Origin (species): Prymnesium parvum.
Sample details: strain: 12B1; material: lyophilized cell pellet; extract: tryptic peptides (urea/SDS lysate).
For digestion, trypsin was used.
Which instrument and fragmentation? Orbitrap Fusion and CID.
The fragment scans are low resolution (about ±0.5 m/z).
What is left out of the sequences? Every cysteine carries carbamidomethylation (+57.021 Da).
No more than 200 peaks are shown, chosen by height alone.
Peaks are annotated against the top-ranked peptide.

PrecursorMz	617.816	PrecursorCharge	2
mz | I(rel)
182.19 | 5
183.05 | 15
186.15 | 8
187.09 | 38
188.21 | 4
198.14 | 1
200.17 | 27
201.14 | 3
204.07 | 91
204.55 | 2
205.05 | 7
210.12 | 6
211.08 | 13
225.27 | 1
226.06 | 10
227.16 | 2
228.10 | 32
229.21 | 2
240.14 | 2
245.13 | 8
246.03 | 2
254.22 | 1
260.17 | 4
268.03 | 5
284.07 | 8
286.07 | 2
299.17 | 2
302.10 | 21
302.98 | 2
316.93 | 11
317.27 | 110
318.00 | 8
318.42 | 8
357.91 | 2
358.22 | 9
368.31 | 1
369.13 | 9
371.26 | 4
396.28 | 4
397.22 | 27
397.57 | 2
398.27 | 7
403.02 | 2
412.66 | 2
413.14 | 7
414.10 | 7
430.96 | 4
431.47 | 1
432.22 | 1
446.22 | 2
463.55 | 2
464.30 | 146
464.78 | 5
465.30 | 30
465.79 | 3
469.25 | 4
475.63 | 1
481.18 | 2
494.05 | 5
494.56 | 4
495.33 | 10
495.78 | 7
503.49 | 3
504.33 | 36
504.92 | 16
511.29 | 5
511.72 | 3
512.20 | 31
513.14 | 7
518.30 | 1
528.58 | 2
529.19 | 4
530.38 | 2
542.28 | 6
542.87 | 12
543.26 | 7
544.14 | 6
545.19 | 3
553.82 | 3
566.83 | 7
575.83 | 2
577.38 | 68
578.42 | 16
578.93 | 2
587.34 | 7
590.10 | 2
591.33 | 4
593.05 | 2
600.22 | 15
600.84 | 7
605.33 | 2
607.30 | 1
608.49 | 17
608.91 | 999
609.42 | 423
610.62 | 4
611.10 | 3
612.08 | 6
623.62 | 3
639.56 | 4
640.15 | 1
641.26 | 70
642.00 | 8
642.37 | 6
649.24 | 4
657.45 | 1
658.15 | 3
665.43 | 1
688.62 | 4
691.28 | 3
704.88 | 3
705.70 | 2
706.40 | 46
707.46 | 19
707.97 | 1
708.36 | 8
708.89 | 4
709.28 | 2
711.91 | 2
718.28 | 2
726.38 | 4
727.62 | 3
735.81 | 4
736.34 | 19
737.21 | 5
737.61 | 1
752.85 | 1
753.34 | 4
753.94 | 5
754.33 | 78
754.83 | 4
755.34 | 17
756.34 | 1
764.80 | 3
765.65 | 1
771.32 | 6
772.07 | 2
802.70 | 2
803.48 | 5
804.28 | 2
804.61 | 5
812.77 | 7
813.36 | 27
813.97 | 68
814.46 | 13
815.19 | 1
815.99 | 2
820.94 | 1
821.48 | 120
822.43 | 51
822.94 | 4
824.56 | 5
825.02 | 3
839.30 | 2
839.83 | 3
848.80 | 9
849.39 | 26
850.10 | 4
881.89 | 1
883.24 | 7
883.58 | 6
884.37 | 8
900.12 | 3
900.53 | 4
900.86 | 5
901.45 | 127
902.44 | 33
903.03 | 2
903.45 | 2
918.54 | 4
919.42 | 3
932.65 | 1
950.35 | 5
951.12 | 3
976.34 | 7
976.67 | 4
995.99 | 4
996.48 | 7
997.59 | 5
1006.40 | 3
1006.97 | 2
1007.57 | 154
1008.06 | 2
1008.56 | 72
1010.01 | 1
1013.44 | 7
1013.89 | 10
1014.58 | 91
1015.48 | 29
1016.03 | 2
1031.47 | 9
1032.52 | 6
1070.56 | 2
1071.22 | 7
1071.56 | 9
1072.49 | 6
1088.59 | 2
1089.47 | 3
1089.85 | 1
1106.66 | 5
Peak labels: 187.09 y2-NH3, 200.17 a2, 204.07 y2, 228.10 b2, 317.27 y3, 397.22 b4-NH3, 464.30 y4, 504.33 y9++, 512.20 b5-NH3, 513.14 b5-NH3 isotope, 577.38 y5, 578.42 y5 isotope, 608.91 precursor-H2O++, 641.26 b6-NH3, 706.40 y6, 707.46 y6 isotope, 754.33 b7-NH3, 821.48 y7, 822.43 y7 isotope, 901.45 b8-NH3, 902.44 b8-NH3 isotope, 1007.57 y9, 1014.58 b9-NH3, 1015.48 b9-NH3 isotope
ID: QVGEDELFLGK
Confidence in the match: secure
PTMs: none | Chemical formula: C55H87N13O19 | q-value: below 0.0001 | Protein match: Uncharacterized protein (AB1Y20_013992, A0AB34IHB8)